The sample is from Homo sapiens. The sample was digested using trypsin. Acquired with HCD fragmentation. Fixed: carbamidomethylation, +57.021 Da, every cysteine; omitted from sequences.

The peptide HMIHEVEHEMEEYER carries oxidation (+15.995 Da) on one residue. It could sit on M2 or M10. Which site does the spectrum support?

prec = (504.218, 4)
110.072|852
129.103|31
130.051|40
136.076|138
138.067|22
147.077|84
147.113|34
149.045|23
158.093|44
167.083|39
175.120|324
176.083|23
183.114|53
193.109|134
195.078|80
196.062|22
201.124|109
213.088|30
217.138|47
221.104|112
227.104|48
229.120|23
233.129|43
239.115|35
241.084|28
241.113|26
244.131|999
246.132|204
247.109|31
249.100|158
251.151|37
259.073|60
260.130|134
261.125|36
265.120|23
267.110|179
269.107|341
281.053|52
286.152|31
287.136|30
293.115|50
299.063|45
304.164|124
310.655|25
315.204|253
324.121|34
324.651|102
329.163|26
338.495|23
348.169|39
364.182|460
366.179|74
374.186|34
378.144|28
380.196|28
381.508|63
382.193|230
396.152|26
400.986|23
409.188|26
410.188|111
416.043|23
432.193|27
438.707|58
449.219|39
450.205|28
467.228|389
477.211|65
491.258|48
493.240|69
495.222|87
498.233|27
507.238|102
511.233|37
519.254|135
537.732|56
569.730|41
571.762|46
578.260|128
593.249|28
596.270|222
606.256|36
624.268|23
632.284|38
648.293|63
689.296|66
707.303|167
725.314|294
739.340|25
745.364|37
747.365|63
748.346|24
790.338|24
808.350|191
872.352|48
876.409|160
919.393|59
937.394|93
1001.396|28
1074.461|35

A modification at M10 accounts for b(2) at 269.107, b(3) at 382.193 and b(7) at 876.409, whereas one at M2 does not. The modification resides on M10; written in full, HMIHEVEHEM(+15.99)EEYER.

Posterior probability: 0.99
Ions assigned: 110.072 = imm H, 136.076 = imm Y, 158.093 = y(1)-NH3, 175.120 = y(1), 201.124 = internal EV-CO, 229.120 = internal EV, 239.115 = internal HE-CO, 241.113 = a(2), 249.100 = internal HE-H2O, 251.151 = internal IH, 260.130 = b(4) 2+, 265.120 = internal EY-CO, 267.110 = internal HE, 269.107 = b(2), 286.152 = y(2)-H2O, 287.136 = y(2)-NH3, 293.115 = internal EY, 304.164 = y(2), 324.651 = b(5) 2+, 338.495 = b(8) 3+, 348.169 = internal HEV-H2O, 364.182 = b(3)-H2O, 366.179 = internal HEV, 374.186 = b(6) 2+, 378.144 = internal EHE-H2O, 380.196 = internal IHE, 381.508 = b(9) 3+, 382.193 = b(3), 396.152 = internal EHE, 438.707 = b(7) 2+, 449.219 = y(3)-H2O, 450.205 = y(3)-NH3, 467.228 = y(3), 491.258 = a(4), 495.222 = internal HEVE, 498.233 = b(8)-H2O 2+, 507.238 = b(8) 2+, 511.233 = internal MIHE, 519.254 = b(4), 537.732 = y(8)-CH4SO 2+, 569.730 = y(8) 2+, 571.762 = b(9) 2+, 578.260 = y(4)-H2O, 596.270 = y(4), 648.293 = b(5), 707.303 = y(5)-H2O, 725.314 = y(5), 747.365 = b(6), 808.350 = y(6)-CH4SO, 872.352 = y(6), 876.409 = b(7), 937.394 = y(7)-CH4SO, 1001.396 = y(7), 1074.461 = y(8)-CH4SO